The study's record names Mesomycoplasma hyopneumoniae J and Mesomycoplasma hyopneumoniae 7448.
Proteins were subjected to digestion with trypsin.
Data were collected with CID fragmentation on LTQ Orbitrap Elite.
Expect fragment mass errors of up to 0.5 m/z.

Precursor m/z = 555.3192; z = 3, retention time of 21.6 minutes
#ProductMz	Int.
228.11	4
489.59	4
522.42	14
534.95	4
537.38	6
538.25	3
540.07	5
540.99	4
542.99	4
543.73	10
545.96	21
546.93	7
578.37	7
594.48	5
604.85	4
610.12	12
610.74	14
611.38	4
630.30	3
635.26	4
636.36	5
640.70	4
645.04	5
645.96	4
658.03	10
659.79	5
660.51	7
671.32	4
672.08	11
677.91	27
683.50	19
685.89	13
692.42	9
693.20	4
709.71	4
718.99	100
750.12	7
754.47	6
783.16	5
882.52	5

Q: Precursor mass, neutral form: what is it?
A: Mass (neutral) 1662.936 Da, computed as (m/z − 1.00728) × 3.

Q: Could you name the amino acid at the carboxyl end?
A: F, phenylalanine.

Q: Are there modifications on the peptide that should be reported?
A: No reportable modification.

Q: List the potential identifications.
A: VKAFANALRDQGVKF
Reliability: 0.99

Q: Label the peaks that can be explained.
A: 578.37 y5; 610.12 y11^2; 683.50 y12^2; 718.99 y13^2; 783.16 y14^2; 522.42 y14^3; 228.11 b2; 543.73 b10^2; 636.36 b12^2; 685.89 b13^2; 750.12 b14^2

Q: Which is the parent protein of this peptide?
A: Large ribosomal subunit protein uL18 (rplR, Q4AAF6, Mesomycoplasma hyopneumoniae), residues 107 to 121.